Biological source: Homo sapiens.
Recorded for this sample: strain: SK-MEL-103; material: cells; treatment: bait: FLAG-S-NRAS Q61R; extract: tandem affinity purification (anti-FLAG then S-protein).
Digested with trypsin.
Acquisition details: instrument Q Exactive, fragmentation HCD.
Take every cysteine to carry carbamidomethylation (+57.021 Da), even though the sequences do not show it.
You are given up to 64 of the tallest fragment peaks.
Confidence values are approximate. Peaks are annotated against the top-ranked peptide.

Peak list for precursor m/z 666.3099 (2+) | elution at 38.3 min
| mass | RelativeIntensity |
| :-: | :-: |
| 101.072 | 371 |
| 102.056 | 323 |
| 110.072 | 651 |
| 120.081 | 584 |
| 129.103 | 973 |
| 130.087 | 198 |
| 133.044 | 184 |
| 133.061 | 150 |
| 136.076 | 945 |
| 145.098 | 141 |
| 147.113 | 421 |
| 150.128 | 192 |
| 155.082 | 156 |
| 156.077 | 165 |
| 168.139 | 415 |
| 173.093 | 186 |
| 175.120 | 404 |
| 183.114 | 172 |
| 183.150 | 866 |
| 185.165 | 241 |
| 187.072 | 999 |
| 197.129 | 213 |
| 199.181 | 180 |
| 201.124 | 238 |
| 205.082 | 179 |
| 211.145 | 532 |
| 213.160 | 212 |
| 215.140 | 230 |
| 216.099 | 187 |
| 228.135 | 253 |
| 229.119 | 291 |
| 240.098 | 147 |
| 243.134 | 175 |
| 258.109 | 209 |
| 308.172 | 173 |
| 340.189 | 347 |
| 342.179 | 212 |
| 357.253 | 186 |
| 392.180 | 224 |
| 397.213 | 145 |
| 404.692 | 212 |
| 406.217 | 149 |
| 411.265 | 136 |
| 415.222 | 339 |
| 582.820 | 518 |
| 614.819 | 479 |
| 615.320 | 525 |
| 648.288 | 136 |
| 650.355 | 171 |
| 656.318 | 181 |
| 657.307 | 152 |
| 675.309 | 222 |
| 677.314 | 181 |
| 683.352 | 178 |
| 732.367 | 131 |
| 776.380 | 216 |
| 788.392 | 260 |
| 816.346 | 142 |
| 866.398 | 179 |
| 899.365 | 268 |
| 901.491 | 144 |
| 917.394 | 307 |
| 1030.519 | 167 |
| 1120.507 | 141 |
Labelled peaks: 102.056 -> imm E; 110.072 -> imm H; 120.081 -> imm F; 133.044 -> imm C(cam); 187.072 -> y2-H2O; 205.082 -> y2; 308.172 -> b3; 340.189 -> int(PIE); 397.213 -> y4-H2O; 415.222 -> y4; 656.318 -> b6; 657.307 -> parent-H2O²⁺; 816.346 -> b7; 917.394 -> b8
Candidate: VAHSFNCTPIEG (prob. 80%); or anything else (prob. 20%)